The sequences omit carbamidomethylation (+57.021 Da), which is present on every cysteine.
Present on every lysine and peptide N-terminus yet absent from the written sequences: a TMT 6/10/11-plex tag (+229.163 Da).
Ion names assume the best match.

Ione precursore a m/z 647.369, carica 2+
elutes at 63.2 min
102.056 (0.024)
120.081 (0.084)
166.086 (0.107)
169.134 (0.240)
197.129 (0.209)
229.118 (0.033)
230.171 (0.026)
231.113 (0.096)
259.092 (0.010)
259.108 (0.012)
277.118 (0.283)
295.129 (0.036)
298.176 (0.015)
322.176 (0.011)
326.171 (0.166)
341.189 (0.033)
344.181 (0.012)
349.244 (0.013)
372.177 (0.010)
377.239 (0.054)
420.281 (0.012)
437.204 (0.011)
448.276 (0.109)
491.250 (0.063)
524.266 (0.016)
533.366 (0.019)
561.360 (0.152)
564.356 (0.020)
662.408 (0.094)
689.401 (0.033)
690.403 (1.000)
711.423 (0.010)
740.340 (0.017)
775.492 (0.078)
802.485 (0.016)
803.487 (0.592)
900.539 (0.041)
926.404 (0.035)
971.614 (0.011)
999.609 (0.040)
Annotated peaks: 690.403 b4 | 803.487 b5 | 277.118 y2-H2O | 169.134 int. PV-CO | 197.129 int. PV | 326.171 int. PVE | 561.360 b3 | 448.276 b2 | 166.086 y1 | 662.408 a4 | 120.081 imm(F) | 775.492 a5 | 491.250 y4 | 377.239 b1 | 900.539 b6 | 999.609 b7 | 295.129 y2 | 229.118 int. VE | 230.171 intact tag | 102.056 imm(E) | 533.366 a3 | 349.244 a1 | 420.281 a2 | 971.614 a7
Best hit: FALEIPVEF, 0.99
Mods: only the fixed ones
Molecular formula: C61[13C]4H97N10[15N]O16
Backbone bonds with an ion: 8 of 8
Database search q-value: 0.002
Neutral mass: 1292.723 Da
Peptide ends: one end was not made by the enzyme
Residues the ladder does not order: none

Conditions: Biological source: Mus musculus. Conditions of this sample: strain: NOD; fraction: HiRIEF fraction 02. The protein sample was treated with trypsin for digestion. MS/MS on Q Exactive HF, fragmentation by HCD.